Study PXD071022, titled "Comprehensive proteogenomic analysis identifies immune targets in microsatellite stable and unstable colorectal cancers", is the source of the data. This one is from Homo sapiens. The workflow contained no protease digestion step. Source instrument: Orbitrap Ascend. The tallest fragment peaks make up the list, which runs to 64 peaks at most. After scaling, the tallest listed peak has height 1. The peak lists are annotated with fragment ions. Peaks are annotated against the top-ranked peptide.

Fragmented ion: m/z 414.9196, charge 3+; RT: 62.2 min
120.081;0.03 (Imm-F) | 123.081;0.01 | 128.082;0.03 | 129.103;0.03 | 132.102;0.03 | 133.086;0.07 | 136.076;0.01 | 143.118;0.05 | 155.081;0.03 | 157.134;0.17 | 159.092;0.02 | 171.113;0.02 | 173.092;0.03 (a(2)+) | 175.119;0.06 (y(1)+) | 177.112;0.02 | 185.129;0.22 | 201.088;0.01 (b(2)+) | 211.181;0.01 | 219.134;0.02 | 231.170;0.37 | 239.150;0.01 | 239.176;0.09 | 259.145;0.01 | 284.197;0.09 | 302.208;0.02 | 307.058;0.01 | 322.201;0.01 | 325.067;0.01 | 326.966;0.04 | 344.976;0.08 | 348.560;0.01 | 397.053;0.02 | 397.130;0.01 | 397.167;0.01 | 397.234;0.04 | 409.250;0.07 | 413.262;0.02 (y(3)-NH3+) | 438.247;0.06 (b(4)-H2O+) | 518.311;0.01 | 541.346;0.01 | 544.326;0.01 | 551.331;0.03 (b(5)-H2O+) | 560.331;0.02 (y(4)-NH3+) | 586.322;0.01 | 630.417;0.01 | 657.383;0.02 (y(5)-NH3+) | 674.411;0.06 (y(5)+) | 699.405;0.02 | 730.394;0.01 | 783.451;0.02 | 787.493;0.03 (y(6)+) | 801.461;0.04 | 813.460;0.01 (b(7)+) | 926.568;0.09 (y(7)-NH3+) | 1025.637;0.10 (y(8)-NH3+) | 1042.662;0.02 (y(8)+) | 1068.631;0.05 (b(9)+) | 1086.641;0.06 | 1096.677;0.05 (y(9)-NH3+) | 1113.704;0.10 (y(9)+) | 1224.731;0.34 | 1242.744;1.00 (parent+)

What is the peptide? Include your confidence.
EAVRLPFVRR
Chance of being right: 0.99
Also possible: none

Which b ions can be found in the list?
b2, b7 and b9.